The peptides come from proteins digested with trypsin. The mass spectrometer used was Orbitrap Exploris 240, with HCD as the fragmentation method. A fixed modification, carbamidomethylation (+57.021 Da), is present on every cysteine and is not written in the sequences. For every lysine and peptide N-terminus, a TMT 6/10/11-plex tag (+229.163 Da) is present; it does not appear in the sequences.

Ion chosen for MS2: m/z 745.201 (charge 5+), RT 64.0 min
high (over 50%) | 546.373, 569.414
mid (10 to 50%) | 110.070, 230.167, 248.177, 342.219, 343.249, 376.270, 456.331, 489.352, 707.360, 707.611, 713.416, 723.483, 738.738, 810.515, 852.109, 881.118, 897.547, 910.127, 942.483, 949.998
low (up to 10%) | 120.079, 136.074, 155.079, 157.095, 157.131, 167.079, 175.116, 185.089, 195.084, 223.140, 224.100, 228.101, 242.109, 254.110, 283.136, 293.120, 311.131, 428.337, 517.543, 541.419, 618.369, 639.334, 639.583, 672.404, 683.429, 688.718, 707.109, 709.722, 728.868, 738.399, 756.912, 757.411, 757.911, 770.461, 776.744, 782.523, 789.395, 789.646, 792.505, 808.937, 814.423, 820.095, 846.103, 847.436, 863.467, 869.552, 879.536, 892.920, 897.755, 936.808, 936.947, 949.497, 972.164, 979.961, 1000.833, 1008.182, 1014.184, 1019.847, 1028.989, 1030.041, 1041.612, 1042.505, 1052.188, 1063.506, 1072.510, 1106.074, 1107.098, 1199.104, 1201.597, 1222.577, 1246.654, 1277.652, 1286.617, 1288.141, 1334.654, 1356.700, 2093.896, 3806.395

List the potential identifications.
* LLLPGSSPSSPEDEVKDREGEVTASHGLK: 0.99

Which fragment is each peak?
376.27 is y1; 489.35 is y2; 546.37 is y3; 683.43 is y4; 342.22 is y4²⁺; 770.46 is y5; 1041.61 is y8; 1356.70 is y11; 756.91 is y12²⁺; 814.42 is y13²⁺; 1107.10 is y16²⁺; 738.40 is y16³⁺; 776.74 is y17³⁺; 1277.65 is y19²⁺; 852.11 is y19³⁺; 881.12 is y20³⁺; 910.13 is y21³⁺; 942.48 is y22³⁺; 343.25 is b1; 456.33 is b2; 569.41 is b3; 723.48 is b5; 810.52 is b6; 897.55 is b7; 792.51 is b6-H2O; 879.54 is b7-H2O; 428.34 is a2; 541.42 is a3; 782.52 is a6; 869.55 is a7; 155.08 is internal PG; 157.10 is internal SP-CO; 167.08 is internal SP-H2O; 185.09 is internal SP; 195.08 is internal HG; 224.10 is internal PGS-H2O; 242.11 is internal PGS; 110.07 is imm H; 230.17 is whole tag; 738.74 is y16³⁺ isotope; 757.41 is y12²⁺ isotope; 757.91 is y12²⁺ 2nd isotope

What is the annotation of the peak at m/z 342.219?
That peak, m/z 342.219, is y4²⁺: the last 4 residues (HGLK), charge 2+.

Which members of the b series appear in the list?
b1, b2, b3, b5, b6 and b7.